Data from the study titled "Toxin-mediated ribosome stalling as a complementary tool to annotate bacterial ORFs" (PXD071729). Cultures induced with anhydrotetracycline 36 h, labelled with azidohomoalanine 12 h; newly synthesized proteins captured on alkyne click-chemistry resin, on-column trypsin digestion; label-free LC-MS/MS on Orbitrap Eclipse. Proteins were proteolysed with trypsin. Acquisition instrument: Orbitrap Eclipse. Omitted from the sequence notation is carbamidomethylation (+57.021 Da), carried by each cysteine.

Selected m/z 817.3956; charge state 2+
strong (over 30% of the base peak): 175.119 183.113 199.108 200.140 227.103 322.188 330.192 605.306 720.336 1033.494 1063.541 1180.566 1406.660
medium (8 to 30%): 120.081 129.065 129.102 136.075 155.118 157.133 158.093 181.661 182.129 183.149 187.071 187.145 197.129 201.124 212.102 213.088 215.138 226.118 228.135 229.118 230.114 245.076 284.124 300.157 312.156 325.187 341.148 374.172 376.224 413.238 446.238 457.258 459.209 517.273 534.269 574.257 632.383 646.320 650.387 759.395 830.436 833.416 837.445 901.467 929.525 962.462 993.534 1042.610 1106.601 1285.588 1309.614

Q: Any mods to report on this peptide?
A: Modifications to report: none.

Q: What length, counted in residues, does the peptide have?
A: It has 14 residues.

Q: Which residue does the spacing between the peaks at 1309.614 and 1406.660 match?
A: A gap of 97.046 fits proline (P), residue mass 97.053.

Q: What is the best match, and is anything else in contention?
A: QVPEFAELDAPDFR
ID confidence: 0.99

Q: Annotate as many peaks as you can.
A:
| m/z | ion |
|---|---|
| 120.081 | imm F |
| 158.093 | y(1)-NH3 |
| 175.119 | y(1) |
| 187.071 | internal-DA |
| 197.129 | internal-VP |
| 199.108 | internal-PE-CO |
| 200.140 | a(2) |
| 201.124 | internal-LD-CO |
| 213.088 | internal-PD |
| 227.103 | internal-PE |
| 228.135 | b(2) |
| 229.118 | internal-LD |
| 284.124 | internal-DAP |
| 300.157 | internal-LDA |
| 322.188 | y(2) |
| 325.187 | b(3) |
| 374.172 | internal-PEF |
| 534.269 | y(4) |
| 605.306 | y(5) |
| 720.336 | y(6) |
| 833.416 | y(7) |
| 962.462 | y(8) |
| 1033.494 | y(9) |
| 1180.566 | y(10) |
| 1309.614 | y(11) |
| 1406.660 | y(12) |

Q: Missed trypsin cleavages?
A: No site was missed.

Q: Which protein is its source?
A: Long-chain-fatty-acid--CoA ligase FadD13 (fadD13, P9WQ37), residues 260 to 273.

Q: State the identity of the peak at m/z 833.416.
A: The ion observed at m/z 833.416 is y(7). It represents the last 7 residues (LDAPDFR), charge 1+.

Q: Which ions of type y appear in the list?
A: y1, y2, y4, y5, y6, y7, y8, y9, y10, y11 and y12.